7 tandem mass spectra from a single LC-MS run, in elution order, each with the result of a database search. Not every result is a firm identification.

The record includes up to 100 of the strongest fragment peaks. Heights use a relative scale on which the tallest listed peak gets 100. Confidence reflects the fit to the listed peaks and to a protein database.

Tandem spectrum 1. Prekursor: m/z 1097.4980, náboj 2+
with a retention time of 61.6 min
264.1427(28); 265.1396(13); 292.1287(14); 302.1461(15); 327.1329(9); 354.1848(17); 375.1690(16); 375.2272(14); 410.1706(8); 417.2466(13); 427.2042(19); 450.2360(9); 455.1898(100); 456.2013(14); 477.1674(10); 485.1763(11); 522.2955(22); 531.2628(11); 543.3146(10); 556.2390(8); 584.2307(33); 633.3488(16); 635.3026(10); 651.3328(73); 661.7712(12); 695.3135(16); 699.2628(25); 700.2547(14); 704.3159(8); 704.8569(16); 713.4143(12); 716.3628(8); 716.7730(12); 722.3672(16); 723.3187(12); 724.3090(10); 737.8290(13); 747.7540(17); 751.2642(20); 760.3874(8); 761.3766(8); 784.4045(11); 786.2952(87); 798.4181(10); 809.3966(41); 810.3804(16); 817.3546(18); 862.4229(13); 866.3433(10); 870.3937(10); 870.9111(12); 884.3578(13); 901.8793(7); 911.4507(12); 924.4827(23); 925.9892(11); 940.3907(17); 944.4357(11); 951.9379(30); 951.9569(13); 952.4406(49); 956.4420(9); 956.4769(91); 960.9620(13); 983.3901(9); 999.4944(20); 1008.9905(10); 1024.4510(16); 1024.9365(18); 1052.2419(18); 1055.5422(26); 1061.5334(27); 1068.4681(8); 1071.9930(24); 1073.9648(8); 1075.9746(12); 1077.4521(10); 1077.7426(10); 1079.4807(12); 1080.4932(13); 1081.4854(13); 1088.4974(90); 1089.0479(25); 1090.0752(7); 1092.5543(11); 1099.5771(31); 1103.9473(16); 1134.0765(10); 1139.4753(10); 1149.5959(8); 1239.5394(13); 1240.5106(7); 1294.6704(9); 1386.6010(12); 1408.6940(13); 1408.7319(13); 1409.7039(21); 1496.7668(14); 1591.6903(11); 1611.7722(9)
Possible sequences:
1. (cam)-AYYEDSPQQVFSAEFEVK (likely)
Peak annotations: 455.1898 b3, 956.4769 y8, 1088.4974 prec-H2O++, 786.2952 b6, 651.3328 y5, 952.4406 y16++ 13C, 809.3966 y7, 584.2307 b4, 951.9379 y16++, 1055.5422 y9, 699.2628 b5, 522.2955 y4, 1409.7039 y12 13C, 427.2042 a3, 704.8569 y12++, 722.3672 y6, 1024.4510 y17-H2O++, 375.2272 y3, 292.1287 b2, 1408.6940 y12, 1139.4753 b9, 870.3937 y15++, 327.1329 YY internal, 556.2390 a4

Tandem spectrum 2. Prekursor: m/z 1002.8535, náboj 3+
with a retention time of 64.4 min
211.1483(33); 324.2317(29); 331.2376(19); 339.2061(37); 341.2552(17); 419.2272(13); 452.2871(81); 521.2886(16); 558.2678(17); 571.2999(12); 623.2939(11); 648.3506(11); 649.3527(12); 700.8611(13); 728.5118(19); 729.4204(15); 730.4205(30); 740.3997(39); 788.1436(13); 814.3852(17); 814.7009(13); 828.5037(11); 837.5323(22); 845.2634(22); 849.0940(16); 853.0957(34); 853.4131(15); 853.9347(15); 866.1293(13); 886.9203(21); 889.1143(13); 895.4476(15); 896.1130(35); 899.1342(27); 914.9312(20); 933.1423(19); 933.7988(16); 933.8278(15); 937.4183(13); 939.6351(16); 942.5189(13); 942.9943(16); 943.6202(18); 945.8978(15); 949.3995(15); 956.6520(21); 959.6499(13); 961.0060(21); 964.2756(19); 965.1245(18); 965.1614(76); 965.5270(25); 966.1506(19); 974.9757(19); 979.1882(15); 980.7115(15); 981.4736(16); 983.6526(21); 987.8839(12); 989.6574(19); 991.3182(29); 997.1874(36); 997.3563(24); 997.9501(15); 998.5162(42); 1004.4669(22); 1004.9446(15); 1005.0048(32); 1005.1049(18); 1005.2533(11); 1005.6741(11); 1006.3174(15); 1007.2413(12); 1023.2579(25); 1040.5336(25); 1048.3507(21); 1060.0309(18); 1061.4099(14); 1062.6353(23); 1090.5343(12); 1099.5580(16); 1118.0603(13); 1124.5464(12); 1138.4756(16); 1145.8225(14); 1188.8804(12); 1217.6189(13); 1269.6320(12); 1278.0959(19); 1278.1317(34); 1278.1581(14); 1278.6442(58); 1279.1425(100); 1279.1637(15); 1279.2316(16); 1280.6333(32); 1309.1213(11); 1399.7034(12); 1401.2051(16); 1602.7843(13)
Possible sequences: no confident match

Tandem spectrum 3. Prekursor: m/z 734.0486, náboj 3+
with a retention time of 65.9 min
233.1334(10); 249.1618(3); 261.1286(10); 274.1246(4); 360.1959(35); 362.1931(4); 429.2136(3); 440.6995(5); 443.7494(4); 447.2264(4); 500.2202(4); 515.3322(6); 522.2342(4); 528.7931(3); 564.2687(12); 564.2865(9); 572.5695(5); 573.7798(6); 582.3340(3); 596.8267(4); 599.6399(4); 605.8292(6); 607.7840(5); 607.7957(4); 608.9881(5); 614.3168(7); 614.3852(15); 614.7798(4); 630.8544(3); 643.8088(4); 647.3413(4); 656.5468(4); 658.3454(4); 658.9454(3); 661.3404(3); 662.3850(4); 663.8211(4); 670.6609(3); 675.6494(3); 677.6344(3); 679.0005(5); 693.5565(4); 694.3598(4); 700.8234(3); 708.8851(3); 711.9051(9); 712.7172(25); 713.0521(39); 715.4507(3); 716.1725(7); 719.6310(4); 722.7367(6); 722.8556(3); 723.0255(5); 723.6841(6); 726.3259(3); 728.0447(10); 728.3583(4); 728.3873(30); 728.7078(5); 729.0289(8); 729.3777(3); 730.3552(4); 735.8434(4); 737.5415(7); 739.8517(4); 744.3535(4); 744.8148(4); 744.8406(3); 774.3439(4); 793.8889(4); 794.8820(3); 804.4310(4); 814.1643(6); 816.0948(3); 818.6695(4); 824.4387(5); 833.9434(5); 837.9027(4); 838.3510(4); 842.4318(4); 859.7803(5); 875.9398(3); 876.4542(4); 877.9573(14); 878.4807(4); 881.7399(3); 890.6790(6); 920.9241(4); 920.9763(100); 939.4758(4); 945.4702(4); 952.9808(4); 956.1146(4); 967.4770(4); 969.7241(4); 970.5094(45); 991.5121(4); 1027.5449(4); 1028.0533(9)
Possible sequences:
1. M(ox)LVSSEDVLHSW(ox)AVPSLGLK (likely)
Peak annotations: 920.9763 y17++, 970.5094 y18++, 713.0521 prec-CH4SO+++ 13C, 360.1959 b3, 728.3873 prec-NH3+++, 712.7172 prec-CH4SO+++, 614.3852 y6, 564.2687 b10++, 728.0447 prec-H2O+++, 261.1286 b2, 233.1334 a2, 711.9051 y13++, 614.3168 y17+++, 605.8292 y11++, 833.9434 y15++, 607.7840 b11++, 447.2264 b4, 662.3850 y12++, 793.8889 b14++, 596.8267 y11-H2O++, 744.3535 b13++, 647.3413 y18+++, 528.7931 y10-NH3++, 429.2136 b4-H2O

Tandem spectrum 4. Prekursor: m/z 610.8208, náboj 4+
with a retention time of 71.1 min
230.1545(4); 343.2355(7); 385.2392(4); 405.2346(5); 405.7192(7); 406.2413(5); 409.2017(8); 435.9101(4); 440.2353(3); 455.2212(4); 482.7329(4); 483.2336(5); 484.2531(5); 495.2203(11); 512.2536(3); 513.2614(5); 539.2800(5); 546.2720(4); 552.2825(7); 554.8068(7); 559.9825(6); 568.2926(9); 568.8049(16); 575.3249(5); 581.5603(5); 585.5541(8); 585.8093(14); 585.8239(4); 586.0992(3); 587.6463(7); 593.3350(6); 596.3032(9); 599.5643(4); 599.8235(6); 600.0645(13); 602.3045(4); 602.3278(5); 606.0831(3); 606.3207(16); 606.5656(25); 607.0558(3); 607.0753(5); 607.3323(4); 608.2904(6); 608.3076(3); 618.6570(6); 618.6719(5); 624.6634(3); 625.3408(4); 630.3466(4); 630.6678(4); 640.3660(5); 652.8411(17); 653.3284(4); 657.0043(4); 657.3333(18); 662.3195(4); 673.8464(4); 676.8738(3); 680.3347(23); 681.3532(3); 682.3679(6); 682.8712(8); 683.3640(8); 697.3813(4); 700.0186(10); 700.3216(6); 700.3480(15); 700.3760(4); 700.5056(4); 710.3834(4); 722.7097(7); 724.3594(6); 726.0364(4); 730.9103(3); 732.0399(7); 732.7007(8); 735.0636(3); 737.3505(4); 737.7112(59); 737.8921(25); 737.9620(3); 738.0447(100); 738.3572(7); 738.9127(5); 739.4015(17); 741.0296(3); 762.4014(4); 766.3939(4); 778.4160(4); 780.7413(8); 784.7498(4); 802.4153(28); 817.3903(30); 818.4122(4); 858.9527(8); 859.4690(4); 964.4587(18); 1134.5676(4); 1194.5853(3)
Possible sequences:
1. TKLEDHLEGIINIFHQYS(fo)VR (probable)
Mods: formylation on S18; Taxon: Bos taurus
Peak annotations: 738.0447 y18+++ 13C, 737.7112 y18+++, 817.3903 y6, 802.4153 y13++, 606.5656 prec-NH3++++, 737.8921 y12++, 680.3347 y5, 964.4587 y7, 652.8411 y10++, 606.3207 prec-H2O++++, 568.8049 b10++, 700.3480 y17+++ 13C, 495.2203 LEDH internal, 700.0186 y17+++, 596.3032 y9++, 682.8712 b12++ 13C, 858.9527 y14++, 409.2017 y6++, 343.2355 b3, 552.2825 y4, 587.6463 b15+++, 724.3594 b6, 618.6570 y15+++, 682.3679 b12++, 539.2800 y8++, 738.9127 b13++, 700.3760 y11-H2O++, 657.0043 y16+++, 625.3408 b11++, 630.3466 b16+++, 662.3195 y5-H2O, 482.7329 y7++, 673.8464 b12-NH3++, 512.2536 b9++

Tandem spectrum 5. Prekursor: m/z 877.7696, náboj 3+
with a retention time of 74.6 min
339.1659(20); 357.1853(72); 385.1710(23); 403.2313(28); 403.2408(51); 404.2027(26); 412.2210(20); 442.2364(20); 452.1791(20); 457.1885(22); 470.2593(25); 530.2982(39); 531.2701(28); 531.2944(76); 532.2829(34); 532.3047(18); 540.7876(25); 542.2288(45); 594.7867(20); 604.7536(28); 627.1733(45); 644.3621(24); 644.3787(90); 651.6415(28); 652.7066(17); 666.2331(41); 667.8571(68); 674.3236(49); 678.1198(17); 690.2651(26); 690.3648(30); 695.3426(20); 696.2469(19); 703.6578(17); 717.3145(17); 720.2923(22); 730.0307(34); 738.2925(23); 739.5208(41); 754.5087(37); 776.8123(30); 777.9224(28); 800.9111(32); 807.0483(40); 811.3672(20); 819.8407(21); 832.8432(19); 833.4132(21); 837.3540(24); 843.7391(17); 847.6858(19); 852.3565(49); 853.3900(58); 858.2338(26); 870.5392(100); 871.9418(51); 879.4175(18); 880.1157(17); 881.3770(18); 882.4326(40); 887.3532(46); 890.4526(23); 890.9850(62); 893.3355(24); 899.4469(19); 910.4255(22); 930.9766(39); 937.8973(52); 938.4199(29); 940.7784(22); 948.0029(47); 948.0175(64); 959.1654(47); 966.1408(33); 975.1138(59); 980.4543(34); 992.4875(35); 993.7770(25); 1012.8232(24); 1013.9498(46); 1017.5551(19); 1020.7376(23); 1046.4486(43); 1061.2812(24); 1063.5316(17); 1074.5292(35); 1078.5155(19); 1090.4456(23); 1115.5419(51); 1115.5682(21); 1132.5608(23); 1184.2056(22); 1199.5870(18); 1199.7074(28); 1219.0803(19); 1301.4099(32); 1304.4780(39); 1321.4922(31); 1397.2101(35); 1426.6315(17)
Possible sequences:
1. SVSEN(deam)GYDPQQNLNDVLLLQLDR (unlikely)
2. SVSENGYDPQQ(deam)NLNDVLLLQLDR (unlikely)
3. SVSENGYDPQQN(deam)LNDVLLLQLDR (unlikely)
4. SVSENGYDPQ(deam)QNLNDVLLLQLDR (unlikely)
Positional isomers that this scan does not fully resolve.
Peak annotations (best match): 870.5392 y7, 644.3787 y5, 531.2944 y4, 403.2313 y3, 385.1710 b4-H2O, 738.2925 b7, 720.2923 b7-H2O

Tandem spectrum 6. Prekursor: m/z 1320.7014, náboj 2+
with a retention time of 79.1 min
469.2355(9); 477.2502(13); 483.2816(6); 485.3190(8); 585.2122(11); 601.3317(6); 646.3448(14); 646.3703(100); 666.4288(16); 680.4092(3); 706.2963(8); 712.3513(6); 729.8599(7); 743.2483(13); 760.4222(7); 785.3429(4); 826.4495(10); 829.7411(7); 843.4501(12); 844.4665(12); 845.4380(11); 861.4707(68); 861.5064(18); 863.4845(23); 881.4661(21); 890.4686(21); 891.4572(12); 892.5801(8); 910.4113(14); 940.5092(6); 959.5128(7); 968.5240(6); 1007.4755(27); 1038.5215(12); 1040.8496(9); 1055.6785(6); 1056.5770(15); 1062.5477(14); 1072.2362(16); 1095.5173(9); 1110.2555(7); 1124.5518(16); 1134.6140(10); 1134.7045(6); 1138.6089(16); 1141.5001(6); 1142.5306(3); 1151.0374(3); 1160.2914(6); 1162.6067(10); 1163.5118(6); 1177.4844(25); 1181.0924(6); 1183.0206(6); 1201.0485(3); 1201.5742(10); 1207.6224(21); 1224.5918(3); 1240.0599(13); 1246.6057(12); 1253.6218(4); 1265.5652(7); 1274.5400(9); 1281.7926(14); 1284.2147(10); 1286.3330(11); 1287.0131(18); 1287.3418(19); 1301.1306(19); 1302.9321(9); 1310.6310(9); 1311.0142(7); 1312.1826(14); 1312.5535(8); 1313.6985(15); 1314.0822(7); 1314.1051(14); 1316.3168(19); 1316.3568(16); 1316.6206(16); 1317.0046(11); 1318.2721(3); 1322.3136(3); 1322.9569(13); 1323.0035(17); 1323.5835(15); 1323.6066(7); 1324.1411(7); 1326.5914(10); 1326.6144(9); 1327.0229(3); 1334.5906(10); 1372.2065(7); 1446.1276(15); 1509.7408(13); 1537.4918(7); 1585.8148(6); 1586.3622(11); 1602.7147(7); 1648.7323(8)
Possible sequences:
1. IFGLLESTPPPPDLN(deam)STTIPLNFR (possible)
Peak annotations: 646.3703 y5, 861.4707 b8, 890.4686 y16++, 881.4661 y16-H2O++, 1312.1826 prec-NH3++, 843.4501 b8-H2O, 1134.6140 b11-H2O, 760.4222 b7, 940.5092 b9-H2O, 1585.8148 y14

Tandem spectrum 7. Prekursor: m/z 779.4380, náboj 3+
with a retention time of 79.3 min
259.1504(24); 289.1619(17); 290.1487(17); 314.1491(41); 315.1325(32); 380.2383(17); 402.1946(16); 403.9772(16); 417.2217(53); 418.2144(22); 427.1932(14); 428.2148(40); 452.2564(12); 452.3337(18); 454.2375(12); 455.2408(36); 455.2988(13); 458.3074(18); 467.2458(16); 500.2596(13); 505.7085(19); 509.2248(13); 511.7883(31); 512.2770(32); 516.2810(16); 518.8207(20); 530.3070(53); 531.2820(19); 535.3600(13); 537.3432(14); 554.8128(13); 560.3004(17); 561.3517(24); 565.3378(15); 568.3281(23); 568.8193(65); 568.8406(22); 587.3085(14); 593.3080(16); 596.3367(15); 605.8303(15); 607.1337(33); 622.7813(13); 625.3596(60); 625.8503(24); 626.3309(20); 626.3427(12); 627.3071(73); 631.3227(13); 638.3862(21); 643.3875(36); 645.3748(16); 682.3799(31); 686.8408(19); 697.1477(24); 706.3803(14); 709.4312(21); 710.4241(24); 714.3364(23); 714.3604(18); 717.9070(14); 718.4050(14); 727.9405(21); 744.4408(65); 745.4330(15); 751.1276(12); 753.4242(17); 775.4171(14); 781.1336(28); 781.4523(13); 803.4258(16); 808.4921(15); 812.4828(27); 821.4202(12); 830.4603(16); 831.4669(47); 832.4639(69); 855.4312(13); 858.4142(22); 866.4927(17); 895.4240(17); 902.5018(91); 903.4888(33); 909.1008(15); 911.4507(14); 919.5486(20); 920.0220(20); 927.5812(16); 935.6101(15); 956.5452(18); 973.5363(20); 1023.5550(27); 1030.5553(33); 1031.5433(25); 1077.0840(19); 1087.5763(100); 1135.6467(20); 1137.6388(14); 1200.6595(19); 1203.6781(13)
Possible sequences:
1. N(deam)AQIAQSPVLLLGGAASTLLQNR (possible)
2. NAQ(deam)IAQSPVLLLGGAASTLLQNR (unlikely)
3. NAQIAQ(deam)SPVLLLGGAASTLLQNR (unlikely)
Positional isomers that this scan does not fully resolve.
Taxon: Bos taurus
Peak annotations (best match): 1087.5763 y11, 902.5018 y8, 627.3071 b6, 744.4408 y6, 530.3070 y4, 417.2217 y3, 831.4669 y7, 428.2148 b4, 643.3875 y5, 1030.5553 y10, 315.1325 b3, 1023.5550 b10, 714.3364 b7, 973.5363 y9, 1200.6595 y12, 289.1619 y2

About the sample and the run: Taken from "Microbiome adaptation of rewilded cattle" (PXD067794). The sample material stems from Bos taurus. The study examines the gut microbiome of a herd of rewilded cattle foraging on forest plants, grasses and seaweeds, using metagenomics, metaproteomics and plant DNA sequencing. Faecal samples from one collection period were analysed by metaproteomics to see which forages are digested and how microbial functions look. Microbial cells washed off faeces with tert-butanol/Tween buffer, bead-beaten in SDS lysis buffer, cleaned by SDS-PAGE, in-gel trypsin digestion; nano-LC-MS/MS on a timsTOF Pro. The digesting enzyme was trypsin. Measured on timsTOF Pro.